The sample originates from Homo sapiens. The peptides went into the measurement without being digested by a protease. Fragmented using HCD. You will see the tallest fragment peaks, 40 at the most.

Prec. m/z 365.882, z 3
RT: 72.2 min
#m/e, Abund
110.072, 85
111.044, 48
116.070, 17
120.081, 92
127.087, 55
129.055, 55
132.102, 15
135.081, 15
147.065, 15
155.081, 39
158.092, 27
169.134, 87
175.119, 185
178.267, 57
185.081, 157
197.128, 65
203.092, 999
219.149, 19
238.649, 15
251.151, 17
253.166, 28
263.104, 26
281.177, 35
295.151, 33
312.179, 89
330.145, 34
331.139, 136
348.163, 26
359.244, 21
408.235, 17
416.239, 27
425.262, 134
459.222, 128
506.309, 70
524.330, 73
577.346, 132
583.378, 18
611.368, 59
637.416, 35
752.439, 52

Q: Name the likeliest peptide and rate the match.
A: PVFDIVIHR
Reliability: very high, 99%

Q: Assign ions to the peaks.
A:
110.072	imm. H
120.081	imm. F
158.092	y_1-NH3
169.134	a_2
175.119	y_1
197.128	b_2
295.151	y_2-NH3
312.179	y_2
408.235	y_3-NH3
425.262	y_3
459.222	b_4
524.330	y_4
637.416	y_5
752.439	y_6